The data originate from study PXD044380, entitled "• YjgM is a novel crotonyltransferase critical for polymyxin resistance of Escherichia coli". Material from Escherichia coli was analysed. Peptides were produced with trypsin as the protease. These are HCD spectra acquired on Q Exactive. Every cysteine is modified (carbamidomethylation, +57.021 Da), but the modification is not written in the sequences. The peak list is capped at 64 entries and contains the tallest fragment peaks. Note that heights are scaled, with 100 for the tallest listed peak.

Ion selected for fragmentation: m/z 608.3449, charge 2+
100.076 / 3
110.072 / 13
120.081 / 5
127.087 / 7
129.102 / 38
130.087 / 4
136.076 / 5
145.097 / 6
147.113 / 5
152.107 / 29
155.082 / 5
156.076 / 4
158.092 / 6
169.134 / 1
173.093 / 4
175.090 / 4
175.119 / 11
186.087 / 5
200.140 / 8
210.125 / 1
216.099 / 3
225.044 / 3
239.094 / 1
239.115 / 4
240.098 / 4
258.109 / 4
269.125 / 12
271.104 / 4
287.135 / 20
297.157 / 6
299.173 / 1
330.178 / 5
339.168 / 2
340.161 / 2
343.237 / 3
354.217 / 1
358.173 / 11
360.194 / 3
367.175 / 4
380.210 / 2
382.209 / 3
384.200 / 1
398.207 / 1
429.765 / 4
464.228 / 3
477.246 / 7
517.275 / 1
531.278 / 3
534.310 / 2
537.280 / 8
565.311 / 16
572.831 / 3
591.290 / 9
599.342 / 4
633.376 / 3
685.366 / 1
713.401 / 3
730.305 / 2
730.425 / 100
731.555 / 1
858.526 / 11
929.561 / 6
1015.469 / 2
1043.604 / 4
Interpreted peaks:
- 136.076: immonium Y
- 145.097: a(2)
- 155.082: b(2)-H2O
- 158.092: y(1)-NH3
- 173.093: b(2)
- 175.119: y(1)
- 186.087: int. NA
- 200.140: int. AK
- 216.099: int. TN
- 269.125: b(3)-H2O
- 287.135: b(3)
- 330.178: a(4)
- 340.161: b(4)-H2O
- 354.217: y(2)-NH3
- 358.173: b(4)
- 360.194: int. YK(+68.03)
- 429.765: y(6)++
- 517.275: y(3)-NH3
- 534.310: y(3)
- 565.311: b(6)-H2O
- 572.831: y(9)++
- 599.342: precursor-H2O++
- 633.376: y(4)
- 713.401: y(5)-NH3
- 730.425: y(5)
- 858.526: y(6)
- 929.561: y(7)
- 1043.604: y(8)
Best candidate: ATNAKPVYK(+68.03)R
Posterior probability: 99%
PTMs: crotonylation on K9
Chemical formula: C55H90N16O15
Mass error: -1.6 ppm
Share of listed intensity explained: 58%
Neutral mass: 1214.675 Da